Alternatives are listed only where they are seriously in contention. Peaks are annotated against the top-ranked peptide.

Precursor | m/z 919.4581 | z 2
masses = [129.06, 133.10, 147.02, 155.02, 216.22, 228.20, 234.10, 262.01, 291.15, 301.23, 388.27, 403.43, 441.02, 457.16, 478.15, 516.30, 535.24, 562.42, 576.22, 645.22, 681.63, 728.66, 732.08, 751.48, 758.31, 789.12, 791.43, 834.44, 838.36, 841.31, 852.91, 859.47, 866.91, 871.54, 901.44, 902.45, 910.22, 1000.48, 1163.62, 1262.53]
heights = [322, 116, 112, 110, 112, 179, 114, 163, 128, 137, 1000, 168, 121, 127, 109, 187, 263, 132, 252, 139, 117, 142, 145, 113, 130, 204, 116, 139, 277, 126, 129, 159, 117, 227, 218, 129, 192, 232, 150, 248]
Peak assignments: 147.02 [y1+] | 388.27 [y4+] | 516.30 [y6+] | 645.22 [y7+] | 758.31 [y8+] | 871.54 [y9+] | 1000.48 [y10+] | 1262.53 [y12+] | 789.12 [y15++] | 262.01 [b2+] | 576.22 [b5+] | 838.36 [b7+] | 129.06 [y1-H2O+] | 301.23 [b3-H2O+] | 234.10 [y2+ or a2+] | 291.15 [y3+ or a3+] | 910.22 [precursor-H2O++]
Likeliest peptide: TC[+57.0215]GKEYVEILEGAPGSK
Posterior probability: 0.99
Modifications: carbamidomethylation on C2; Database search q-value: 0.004; Specificity: one end was not made by the enzyme; Order not fixed by the main ion series: T1-C2, G3-E5, Y6-V7, G12-A13, P14-S16

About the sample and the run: Organism of origin: Sus scrofa domesticus. Recorded for this sample: strain: Duroc; material: seminal plasma extracellular vesicles; method: nano-LC C18, Orbitrap Fusion Lumos, positive mode, data-dependent acquisition. Enzymatic digestion was performed using trypsin. MS2 fragmentation method: HCD. Fragment m/z values are accurate only to about 0.5.